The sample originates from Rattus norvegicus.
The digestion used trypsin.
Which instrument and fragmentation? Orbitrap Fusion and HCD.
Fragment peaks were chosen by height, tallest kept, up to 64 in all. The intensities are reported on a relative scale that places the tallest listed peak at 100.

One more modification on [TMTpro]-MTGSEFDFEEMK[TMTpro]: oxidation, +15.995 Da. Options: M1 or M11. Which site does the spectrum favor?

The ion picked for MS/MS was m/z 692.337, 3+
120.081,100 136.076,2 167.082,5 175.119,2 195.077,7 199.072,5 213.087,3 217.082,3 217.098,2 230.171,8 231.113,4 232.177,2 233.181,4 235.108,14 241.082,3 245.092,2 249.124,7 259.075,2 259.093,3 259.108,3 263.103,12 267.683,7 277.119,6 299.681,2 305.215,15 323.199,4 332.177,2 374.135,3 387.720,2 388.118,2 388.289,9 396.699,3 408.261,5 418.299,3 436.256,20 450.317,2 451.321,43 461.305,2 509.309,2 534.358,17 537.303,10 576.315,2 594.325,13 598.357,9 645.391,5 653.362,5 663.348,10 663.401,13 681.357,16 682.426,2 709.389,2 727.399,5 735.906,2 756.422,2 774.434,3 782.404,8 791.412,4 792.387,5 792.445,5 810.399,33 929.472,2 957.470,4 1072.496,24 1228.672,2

The site is M11: [TMTpro]-MTGSEFDFEEM[Oxidation]K[TMTpro]. The site that agrees with b1 at 436.256, b5 at 810.399 and b7 at 1072.496 is M11 and not M1.

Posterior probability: 0.99
Annotation: 120.081 is immonium F; 199.072 is int SE-H2O; 217.082 is int SE; 235.108 is int FD-CO; 241.082 is int EE-H2O; 249.124 is int EF-CO; 259.093 is int EE; 259.108 is int EF-H2O; 263.103 is int FD; 267.683 is y2-CH4SO(2+); 277.119 is int EF; 299.681 is y2(2+); 305.215 is whole tag; 408.261 is a1; 436.256 is b1; 451.321 is y1; 509.309 is a2; 534.358 is y2-CH4SO; 537.303 is b2; 576.315 is b3-H2O; 594.325 is b3; 598.357 is y2; 653.362 is a4; 663.348 is b4-H2O; 663.401 is y3-CH4SO; 681.357 is b4; 709.389 is y3-H2O; 727.399 is y3; 782.404 is a5; 792.387 is b5-H2O; 792.445 is y4-CH4SO; 810.399 is b5; 929.472 is a6; 957.470 is b6; 1072.496 is b7